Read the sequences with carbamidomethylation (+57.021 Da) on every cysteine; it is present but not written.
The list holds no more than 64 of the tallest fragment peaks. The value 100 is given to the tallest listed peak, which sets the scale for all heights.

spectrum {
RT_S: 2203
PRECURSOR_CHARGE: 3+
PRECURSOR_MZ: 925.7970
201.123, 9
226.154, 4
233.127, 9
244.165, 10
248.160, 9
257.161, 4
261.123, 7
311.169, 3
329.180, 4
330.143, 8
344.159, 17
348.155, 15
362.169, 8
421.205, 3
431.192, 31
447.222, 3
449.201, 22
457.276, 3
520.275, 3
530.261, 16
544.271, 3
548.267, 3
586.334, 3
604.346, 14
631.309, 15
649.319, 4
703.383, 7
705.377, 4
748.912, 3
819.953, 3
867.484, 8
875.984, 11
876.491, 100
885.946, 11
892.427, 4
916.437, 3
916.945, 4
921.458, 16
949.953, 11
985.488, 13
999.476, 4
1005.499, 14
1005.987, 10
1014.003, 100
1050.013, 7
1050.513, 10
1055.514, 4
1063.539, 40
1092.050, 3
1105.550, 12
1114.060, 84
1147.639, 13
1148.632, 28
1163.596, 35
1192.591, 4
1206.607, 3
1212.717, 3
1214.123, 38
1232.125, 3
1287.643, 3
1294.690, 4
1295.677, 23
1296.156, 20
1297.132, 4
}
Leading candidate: SPYTVTVGQACNPSACRAVGRGLQPK via the M+1 peak
Confidence: very likely
Runners-up: none found
Elemental formula: C116H192N38O37S2
Monoisotopic mass: 2773.3752 Da
Share of listed intensity explained: 61%
Bonds covered: 10 of 25
Organism: Homo sapiens
Measured neutral mass: 2774.369 Da (M+1 peak)
Order not fixed by the main ion series: S1-Y3, C11-N12, P13-Q24, P25-K26
Annotated peaks:
  1014.00 y19²⁺
  1114.06 y21²⁺
  1063.54 y20²⁺
  1214.12 y23²⁺
  1163.60 y22²⁺
  431.19 b4-H2O
  449.20 b4
  344.16 internal-PYT-H2O
  530.26 b5-H2O
  921.46 y17²⁺
  348.16 b3
  631.31 b6-H2O
  1005.50 y19-NH3²⁺
  985.49 y18²⁺
  1105.55 y21-NH3²⁺
  885.95 y16²⁺
  244.17 y2
  201.12 internal-TV
  233.13 internal-PY-CO
  330.14 b3-H2O
  362.17 internal-PYT
  261.12 internal-PY
  649.32 b6
  226.15 y2-H2O
  748.91 y14²⁺
  520.28 a5
  421.21 a4
  916.44 b9-NH3
  548.27 b5

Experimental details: The sample comes from Homo sapiens. The peptides result from digestion with trypsin. Tandem mass spectra were obtained by HCD.